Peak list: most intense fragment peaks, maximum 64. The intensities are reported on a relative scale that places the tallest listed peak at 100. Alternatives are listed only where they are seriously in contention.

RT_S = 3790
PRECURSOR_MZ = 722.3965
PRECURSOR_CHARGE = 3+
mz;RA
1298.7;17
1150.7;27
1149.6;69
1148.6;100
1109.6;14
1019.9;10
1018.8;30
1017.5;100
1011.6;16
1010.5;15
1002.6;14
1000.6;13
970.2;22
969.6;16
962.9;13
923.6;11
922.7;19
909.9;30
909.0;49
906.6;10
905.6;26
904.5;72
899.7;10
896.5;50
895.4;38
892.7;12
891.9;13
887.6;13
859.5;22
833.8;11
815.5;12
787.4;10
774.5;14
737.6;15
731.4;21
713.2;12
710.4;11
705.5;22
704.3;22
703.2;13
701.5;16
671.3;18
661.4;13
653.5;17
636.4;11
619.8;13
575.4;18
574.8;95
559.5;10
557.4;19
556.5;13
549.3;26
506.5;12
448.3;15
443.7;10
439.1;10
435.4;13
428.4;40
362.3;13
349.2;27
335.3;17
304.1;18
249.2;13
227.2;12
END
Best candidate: YK(cam)VLNASAIPEGQFIDSKK, 0.20; (cam)-YKVLNASAIPEGQFIDSKK, 0.20
Observed mass: 2164.168 Da
Identified fragments, assuming the first: 1017.5 b9, 1148.6 y10, 574.8 y10^2, 904.5 b8, 1149.6 y10 isotope, 909.0 y17^2, 349.2 b2, 905.6 b8 isotope, 859.5 y16^2, 701.5 y13-H2O^2, 448.3 b3, 737.6 y6 or y14-NH3^2, 1010.5 b18^2, 362.3 y3, 815.5 b7-H2O, 710.4 y13^2

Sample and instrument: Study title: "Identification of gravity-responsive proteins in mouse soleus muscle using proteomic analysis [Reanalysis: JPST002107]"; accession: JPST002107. Species: Mus musculus. Proteins were digested with trypsin. Instrument: LTQ Orbitrap Elite, CID. Low-resolution MS/MS; allow 0.5 m/z on fragment masses.